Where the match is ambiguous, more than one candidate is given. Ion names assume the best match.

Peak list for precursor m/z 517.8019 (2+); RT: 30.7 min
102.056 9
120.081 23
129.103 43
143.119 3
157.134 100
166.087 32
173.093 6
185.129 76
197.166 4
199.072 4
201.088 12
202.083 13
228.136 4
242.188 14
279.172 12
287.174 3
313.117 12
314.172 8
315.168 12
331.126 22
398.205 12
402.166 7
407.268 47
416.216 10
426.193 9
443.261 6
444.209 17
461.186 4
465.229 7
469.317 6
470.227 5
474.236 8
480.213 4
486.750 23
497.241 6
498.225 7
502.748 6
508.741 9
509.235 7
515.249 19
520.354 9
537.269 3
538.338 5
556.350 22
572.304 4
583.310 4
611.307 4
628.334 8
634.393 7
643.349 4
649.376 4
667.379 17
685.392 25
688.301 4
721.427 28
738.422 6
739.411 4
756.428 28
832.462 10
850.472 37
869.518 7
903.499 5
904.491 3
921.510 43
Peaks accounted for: 102.06 (imm. E); 120.08 (imm. F); 157.13 (a(2)); 166.09 (y(1)); 173.09 (AE-CO internal); 185.13 (b(2)); 201.09 (AE internal); 202.08 (SN internal); 228.14 (NI internal); 242.19 (IK internal); 279.17 (y(2)); 313.12 (ESN-H2O internal); 314.17 (b(3)); 315.17 (SNI internal); 331.13 (ESN internal); 402.17 (AESN internal); 407.27 (y(3)); 443.26 (SNIK internal); 444.21 (ESNI internal); 469.32 (NIKL internal); 497.24 (b(5)-H2O); 498.23 (b(5)-NH3); 515.25 (b(5)); 520.35 (y(4)); 611.31 (b(6)-NH3); 628.33 (b(6)); 634.39 (y(5)); 721.43 (y(6)); 738.42 (b(7)-H2O); 756.43 (b(7)); 832.46 (y(7)-H2O); 850.47 (y(7)); 869.52 (b(8)); 903.50 (y(8)-H2O); 904.49 (y(8)-NH3); 921.51 (y(8))
Interpretation: LAESNIKLF
Conf.: near certain, 99%
Chemical formula: C48H79N11O14
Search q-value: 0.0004
Precursor neutral mass: 1033.589 Da
Peptide ends: one end was not made by the enzyme

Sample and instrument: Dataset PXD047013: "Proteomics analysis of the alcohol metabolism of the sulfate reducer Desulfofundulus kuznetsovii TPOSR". The sample comes from Desulfofundulus sp. TPOSR. The sample: strain: TPOSR (DSM 110707); genome: GCF_011393055.1; material: cells; treatment: methanol (20 mM) as electron donor; time: mid-exponential phase. The digesting enzyme was trypsin. Fragmentation by HCD; spectra measured on Orbitrap Exploris 480.